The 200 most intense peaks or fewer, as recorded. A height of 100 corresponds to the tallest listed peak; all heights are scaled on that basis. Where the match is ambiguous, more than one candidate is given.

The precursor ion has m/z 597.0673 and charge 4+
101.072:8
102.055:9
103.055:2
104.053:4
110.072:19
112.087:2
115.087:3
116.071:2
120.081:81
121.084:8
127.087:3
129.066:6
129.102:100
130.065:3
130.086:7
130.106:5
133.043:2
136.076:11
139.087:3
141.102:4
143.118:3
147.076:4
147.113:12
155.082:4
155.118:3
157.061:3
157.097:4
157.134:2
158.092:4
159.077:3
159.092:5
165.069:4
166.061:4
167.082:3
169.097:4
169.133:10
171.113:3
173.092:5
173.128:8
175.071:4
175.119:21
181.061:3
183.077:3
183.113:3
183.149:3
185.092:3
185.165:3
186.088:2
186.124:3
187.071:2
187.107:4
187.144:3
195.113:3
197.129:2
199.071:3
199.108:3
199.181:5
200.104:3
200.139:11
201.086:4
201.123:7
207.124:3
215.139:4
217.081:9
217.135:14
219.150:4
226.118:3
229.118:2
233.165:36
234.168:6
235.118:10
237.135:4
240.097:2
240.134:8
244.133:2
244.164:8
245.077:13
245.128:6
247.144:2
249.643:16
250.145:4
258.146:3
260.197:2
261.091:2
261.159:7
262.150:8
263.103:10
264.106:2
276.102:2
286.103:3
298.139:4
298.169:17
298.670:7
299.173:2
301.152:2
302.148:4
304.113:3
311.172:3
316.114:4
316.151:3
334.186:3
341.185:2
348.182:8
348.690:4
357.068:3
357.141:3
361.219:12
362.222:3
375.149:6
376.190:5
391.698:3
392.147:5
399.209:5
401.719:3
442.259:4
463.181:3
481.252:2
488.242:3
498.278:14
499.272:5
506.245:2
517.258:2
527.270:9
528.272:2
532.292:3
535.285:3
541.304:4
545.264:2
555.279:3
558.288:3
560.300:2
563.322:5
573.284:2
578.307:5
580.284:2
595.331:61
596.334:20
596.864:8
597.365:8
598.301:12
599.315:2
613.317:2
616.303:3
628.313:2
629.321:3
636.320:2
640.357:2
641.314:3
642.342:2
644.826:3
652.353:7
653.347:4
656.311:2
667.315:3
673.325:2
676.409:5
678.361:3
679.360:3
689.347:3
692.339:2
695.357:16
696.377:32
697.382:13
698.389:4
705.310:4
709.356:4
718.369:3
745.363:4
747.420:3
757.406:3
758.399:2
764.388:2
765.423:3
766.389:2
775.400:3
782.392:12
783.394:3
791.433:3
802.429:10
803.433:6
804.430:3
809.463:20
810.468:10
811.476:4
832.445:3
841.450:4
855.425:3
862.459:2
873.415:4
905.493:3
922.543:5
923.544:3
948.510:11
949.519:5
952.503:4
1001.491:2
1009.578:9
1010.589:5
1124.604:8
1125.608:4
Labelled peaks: y1 (175.12), y2 (262.15), y3 (361.22), y4 (498.28), y4++ (249.64), y5 (595.33), y5++ (298.17), y6 (696.38), y6++ (348.69), y7 (809.46), y8 (922.54), y9 (1009.58), y10 (1124.60), y15++ (841.45), y16++ (905.49), b2 (261.16), b3 (376.19), y1-NH3 (158.09), y4-NH3 (481.25), y5-NH3 (578.31), y6-H2O (678.36), y15-H2O++ (832.45), a2 (233.17), int TA-H2O (155.08), int VS-H2O (169.10), int TP-CO (171.11), int TA (173.09), int SL-CO (173.13), int EA-H2O (183.08), int SL-H2O (183.11), int VS (187.11), int IT-CO (187.14), int IT-H2O (197.13), int TP (199.11), int AQ (200.10), int AK (200.14), int EA (201.09), int SL (201.12), int PH-CO (207.12), int IT (215.14), int DE-CO (217.08), int PH (235.12), int HV (237.14), int EK-H2O (240.13), int DE (245.08), int EK (258.15), int FD (263.10), int DSL-H2O (298.14), int TAQ (301.15), int DEA (316.11), int DSL (316.15), int PHV (334.19), int FDE (392.15), int FDEA (463.18), imm. Q (101.07), imm. E (102.06), imm. H (110.07), imm. R-NH3 (112.09), imm. F (120.08), imm. F isotope (121.08), a2 isotope (234.17), y4++ isotope (250.15), int FD isotope (264.11), y5++ isotope (298.67), y5++ 2nd isotope (299.17), y3 isotope (362.22), y5 isotope (596.33), y6-H2O isotope (679.36), y6 isotope (697.38), y6 2nd isotope (698.39), y7 isotope (810.47), y7 2nd isotope (811.48), y8 isotope (923.54), y9 isotope (1010.59), y10 isotope (1125.61)
What it could be:
1. IFDEAKTAQEKDSLITPHVSR: 99%
Mods: none
Intensity explained: 52%
Bond coverage: 14 of 20
Observed mass: 2384.240 Da
Order not fixed by the main ion series: I1-F2, E4-A5, T7-K11

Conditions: Organism(s): Homo sapiens. The protein sample was treated with trypsin for digestion. Precursors were fragmented using HCD.